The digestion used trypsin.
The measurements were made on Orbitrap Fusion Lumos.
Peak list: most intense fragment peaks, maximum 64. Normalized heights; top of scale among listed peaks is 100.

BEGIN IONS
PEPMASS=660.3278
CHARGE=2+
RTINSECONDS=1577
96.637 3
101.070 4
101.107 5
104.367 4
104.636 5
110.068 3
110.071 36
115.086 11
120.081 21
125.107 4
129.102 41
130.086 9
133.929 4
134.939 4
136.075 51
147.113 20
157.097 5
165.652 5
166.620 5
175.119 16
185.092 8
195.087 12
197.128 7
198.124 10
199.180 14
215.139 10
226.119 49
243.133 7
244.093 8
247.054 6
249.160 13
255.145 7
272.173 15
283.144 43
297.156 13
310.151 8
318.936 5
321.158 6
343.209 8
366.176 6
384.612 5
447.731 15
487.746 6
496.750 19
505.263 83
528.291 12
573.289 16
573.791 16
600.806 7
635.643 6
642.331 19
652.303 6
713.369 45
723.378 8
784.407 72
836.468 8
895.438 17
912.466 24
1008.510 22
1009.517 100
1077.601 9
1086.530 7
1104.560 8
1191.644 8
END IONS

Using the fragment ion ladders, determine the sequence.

The precursor m/z of 660.3278 at charge 2+ translates to a neutral mass of 1318.641 Da.

y series, read from the C-terminus, beginning at water plus a proton (19.018):
y1 175.119: +156.101 = R
y2 272.173: +97.054 = P
y3 343.209: +71.036 = A
y5 528.291: +185.082 = maybe A + N, or G + Q; order not shown
y6 642.331: +114.040 = N
y7 713.369: +71.038 = A
y8 784.407: +71.038 = A
y9 912.466: +128.059 = Q
y10 1009.517: +97.051 = P
Subtract the last y ion from the whole peptide (MH+): 310.13 = maybe F + Y; order not shown

What the steps support is {310.13}PQAAN{185.082}APR; they leave the rest open.

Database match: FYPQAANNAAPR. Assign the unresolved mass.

310.13: FY, 310.132 by calculation
185.082: NA, 185.080 by calculation
Its calculated mass is 1318.642 Da, and the precursor gives 1318.641.

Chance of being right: 99%
Peak annotations: 101.070 [imm(Q)]; 120.081 [imm(F)]; 136.075 [imm(Y)]; 175.119 [y1]; 198.124 [internal PQ-CO]; 226.119 [internal PQ]; 255.145 [y2-NH3]; 272.173 [y2]; 283.144 [a2]; 297.156 [internal PQA]; 343.209 [y3]; 496.750 [y10-NH3²⁺]; 505.263 [y10²⁺]; 528.291 [y5]; 642.331 [y6]; 713.369 [y7]; 784.407 [y8]; 895.438 [y9-NH3]; 912.466 [y9]; 1009.517 [y10]
Likely interfering peptide: KNQLIVYTQGR (2+, m/z 660.37): 723.378 [y6]; 836.468 [y7]; 1077.601 [y9]; 1191.644 [y10]